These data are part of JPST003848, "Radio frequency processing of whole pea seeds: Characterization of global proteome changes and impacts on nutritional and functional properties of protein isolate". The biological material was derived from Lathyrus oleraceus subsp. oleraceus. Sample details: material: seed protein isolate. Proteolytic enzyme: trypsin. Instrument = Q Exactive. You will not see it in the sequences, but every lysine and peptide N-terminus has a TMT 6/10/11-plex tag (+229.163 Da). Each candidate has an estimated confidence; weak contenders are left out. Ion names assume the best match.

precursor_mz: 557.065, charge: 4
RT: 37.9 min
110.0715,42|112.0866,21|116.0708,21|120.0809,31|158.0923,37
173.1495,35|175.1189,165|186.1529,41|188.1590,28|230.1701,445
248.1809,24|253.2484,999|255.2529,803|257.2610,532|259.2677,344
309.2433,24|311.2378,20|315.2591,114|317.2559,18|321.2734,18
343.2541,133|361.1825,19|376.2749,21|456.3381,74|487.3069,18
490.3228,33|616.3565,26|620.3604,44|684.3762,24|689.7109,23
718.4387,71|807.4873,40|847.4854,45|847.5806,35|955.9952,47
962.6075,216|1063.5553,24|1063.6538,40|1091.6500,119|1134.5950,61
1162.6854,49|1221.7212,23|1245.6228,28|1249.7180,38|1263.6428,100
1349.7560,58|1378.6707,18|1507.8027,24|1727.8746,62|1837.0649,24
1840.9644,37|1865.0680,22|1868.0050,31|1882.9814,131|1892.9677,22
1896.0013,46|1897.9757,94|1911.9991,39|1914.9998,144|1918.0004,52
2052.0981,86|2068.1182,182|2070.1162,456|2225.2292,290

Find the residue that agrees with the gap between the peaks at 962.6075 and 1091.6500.
The gap is 129.0425, which matches glutamate (E), residue mass 129.0426.

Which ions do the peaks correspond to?
175.12 y1, 361.18 y3, 718.44 y4, 847.49 y5, 1063.56 y7, 1134.60 y8, 1263.64 y9, 1378.67 y10, 1882.98 y12, 343.25 b1, 490.32 b2, 847.58 b3, 962.61 b4, 1091.65 b5, 1162.69 b6, 1249.72 b7, 1507.80 b9, 1865.07 b10, 684.38 b12+++, 158.09 y1-NH3, 1245.62 y9-H2O, 616.36 b7-H2O++, 315.26 a1, 1063.65 a5, 1221.72 a7, 1837.06 a10, 2225.23 p, 620.36 internal FKD, 112.09 immonium R-NH3, 120.08 immonium F, 230.17 tag ion

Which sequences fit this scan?
* IFKDEASEEKGER (0.99)

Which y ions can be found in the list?
y1, y3, y4, y5, y7, y8, y9, y10 and y12.

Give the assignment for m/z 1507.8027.
m/z 1507.8027 corresponds to b9, i.e. the first 9 residues (IFKDEASEE), charge 1+.

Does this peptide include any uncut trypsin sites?
n = 2; after K3 and K10.